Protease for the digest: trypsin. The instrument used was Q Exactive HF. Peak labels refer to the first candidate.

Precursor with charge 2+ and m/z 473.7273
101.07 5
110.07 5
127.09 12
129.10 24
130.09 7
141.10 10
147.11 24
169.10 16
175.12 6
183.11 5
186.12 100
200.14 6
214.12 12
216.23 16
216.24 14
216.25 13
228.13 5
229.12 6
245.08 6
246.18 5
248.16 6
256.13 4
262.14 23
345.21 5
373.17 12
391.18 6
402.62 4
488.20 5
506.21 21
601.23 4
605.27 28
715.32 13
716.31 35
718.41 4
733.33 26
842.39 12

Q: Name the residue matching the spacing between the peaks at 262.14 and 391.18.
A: The gap equals 129.04 and corresponds to glutamate (E), which has a residue mass of 129.04.

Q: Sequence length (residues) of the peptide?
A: The peptide has 8 residues.

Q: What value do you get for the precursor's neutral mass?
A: 945.440 Da, obtained as 2 × (m/z − 1.00728).

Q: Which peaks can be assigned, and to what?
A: y1 +K (147.11); y2 +D (262.14); y3 +E (391.18); y4 +D (506.21); y5 +V (605.27); y6 +Q (733.33); b2 +NV (214.12); y1-H2O (129.10); y1-NH3 (130.09); y3-H2O (373.17); y4-H2O (488.20); y6-H2O (715.32); y6-NH3 (716.31); a2 (186.12); int(VQ-CO) (200.14); int(VQ) (228.13); int(DE) (245.08); imm. Q (101.07)

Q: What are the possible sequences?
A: NVQVDEDK (prob. 0.99)

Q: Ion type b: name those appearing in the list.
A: b2.

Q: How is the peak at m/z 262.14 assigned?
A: That peak, m/z 262.14, is y2: the last 2 residues (DK), charge 1+.